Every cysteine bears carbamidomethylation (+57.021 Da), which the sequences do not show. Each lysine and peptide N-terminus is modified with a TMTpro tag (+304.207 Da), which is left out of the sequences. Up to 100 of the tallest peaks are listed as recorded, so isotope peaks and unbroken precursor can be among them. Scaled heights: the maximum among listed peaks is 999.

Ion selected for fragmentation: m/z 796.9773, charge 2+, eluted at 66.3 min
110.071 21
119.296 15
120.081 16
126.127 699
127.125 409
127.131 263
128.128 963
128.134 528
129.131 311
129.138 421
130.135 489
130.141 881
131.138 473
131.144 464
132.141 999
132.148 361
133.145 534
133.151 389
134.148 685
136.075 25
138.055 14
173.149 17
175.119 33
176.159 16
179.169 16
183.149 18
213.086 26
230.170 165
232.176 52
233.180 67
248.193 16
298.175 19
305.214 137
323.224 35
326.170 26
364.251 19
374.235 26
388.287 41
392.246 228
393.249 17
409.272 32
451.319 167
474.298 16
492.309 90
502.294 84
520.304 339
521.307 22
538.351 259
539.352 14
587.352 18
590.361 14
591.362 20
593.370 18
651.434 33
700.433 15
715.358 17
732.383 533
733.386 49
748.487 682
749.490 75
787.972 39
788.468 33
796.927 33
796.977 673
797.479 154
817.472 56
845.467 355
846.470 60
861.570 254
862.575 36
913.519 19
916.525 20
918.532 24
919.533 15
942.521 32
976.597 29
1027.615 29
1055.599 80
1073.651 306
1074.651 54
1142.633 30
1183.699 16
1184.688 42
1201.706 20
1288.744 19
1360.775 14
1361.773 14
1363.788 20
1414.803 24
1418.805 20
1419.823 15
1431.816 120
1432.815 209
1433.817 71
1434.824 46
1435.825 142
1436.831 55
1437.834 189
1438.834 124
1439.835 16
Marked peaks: y1 +K (451.319); y2 +S (538.351); y3 +I (651.434); y4 +P (748.487); y5 +L (861.570); y6 +D (976.597); y7 +P (1073.651); y8 +Q (1201.706); b1 +S (392.246); b2 +Q (520.304); b4 +PD (732.383); b5 +L (845.467); b6 +P (942.521); b7 +I (1055.599); b8 +S (1142.633); y8-H2O (1183.699); y8-NH3 (1184.688); b2-H2O (502.294); b4-NH3 (715.358); a1 (364.251); a2 (492.309); a5 (817.472); a7 (1027.615); prec-H2O^2 (787.972); prec^2 (796.977); int PD (213.086); int PIS (298.175); int PDL (326.170); intact tag (305.214); reporter (126.127); reporter (127.125); reporter (127.131); reporter (128.128); reporter (128.134); reporter (129.131); reporter (129.138); reporter (130.135); reporter (130.141); reporter (131.138); reporter (131.144); reporter (132.141); reporter (132.148); reporter (133.145); reporter (133.151); reporter (134.148); b1 M+1 (393.249); b2 M+1 (521.307); y2 M+1 (539.352); b4 M+1 (733.386); y4 M+1 (749.490); prec-H2O^2 M+1 (788.468); prec^2 M+1 (797.479); b5 M+1 (846.470); y5 M+1 (862.575); y7 M+1 (1074.651)
What it could be:
1. SQPDLPISK | near certain, 99%
Molecular formula: C59[13C]14H123N13[15N]4O21; Precursor mass error: -1.9 ppm; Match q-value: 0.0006; Source protein: Lymphocyte-specific protein 1 (LSP1, P33241); Protein positions: 218-226; Precursor neutral mass: 1591.940 Da; Order not shown by the fragments: none

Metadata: The origin of the sample is Homo sapiens. Proteolysis was carried out with trypsin. Mass spectrometer Orbitrap Exploris 480, fragmentation HCD.